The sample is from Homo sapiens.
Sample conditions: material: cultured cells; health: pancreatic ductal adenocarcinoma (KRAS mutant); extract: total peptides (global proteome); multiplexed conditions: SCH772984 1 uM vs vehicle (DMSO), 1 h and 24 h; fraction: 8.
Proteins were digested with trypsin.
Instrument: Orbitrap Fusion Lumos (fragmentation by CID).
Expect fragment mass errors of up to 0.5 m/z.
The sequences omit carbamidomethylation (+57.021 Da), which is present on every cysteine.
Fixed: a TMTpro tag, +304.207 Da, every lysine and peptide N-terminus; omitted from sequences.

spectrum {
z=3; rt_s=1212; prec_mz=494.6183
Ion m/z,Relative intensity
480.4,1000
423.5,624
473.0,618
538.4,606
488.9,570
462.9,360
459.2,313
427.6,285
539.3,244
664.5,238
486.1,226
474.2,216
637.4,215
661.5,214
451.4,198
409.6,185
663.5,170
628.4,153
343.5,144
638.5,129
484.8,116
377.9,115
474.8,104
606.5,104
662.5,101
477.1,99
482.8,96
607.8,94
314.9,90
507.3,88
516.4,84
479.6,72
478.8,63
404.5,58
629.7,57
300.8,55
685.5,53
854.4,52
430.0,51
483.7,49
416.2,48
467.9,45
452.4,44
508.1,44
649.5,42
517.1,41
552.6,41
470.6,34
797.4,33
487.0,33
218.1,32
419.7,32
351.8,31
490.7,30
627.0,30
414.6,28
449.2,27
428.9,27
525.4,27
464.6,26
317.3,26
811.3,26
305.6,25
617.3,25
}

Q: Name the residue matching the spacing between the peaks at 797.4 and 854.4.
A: They sit 57.0 apart, and that matches glycine (G) (residue mass 57.0).

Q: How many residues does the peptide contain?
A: Number of residues: 8.

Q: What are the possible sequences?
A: VSHGCVSK [99%]

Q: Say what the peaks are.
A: b5^2 = 423.5, b6^2 = 473.0, y2 = 538.4, precursor-H2O^3 = 488.9, y5^2 = 427.6, y2 13C = 539.3, y3 = 637.4, y1 = 451.4, b3 = 628.4, b4^2 = 343.5, b3^2 = 314.9, b7-H2O^2 = 507.3, b7^2 = 516.4, b4 = 685.5, y5 = 854.4, y1 13C = 452.4, y4 = 797.4

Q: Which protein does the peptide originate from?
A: Paired box protein Pax-1 (PAX1, P15863), residues 142 to 149; it is shared, with other genes numbering 6.